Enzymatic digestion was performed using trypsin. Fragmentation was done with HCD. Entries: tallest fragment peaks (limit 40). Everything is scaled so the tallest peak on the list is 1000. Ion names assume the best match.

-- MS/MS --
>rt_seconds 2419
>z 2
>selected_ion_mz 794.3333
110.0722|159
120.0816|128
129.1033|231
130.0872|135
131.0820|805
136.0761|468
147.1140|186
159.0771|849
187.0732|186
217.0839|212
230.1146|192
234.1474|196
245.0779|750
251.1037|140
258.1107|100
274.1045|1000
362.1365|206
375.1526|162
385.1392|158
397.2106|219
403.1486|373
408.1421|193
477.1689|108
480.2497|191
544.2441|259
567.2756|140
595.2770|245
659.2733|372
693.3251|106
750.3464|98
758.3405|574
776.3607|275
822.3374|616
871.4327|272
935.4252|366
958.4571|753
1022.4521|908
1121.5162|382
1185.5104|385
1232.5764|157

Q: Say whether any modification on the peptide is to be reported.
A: Yes, oxidation on M10.

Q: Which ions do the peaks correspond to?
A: b3 (274.1045) | y8 (1022.4521) | b2 (159.0771) | a2 (131.0820) | y8-CH4SO (958.4571) | int. DE (245.0779) | y6 (822.3374) | y6-CH4SO (758.3405) | immonium Y (136.0761) | y9 (1185.5104) | y9-CH4SO (1121.5162) | b4 (403.1486) | y5 (659.2733) | y7 (935.4252) | y4 (544.2441) | y5-CH4SO (595.2770) | y1-H2O (129.1033) | y3 (397.2106) | int. DE-CO (217.0839) | y2 (234.1474) | int. DEY (408.1421) | y4-CH4SO (480.2497) | y1 (147.1140) | int. AD (187.0732) | a4 (375.1526) | b4-H2O (385.1392) | int. YS (251.1037) | y1-NH3 (130.0872)

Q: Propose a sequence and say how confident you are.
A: SADEYSLYDM[Oxidation]YSK (0.99)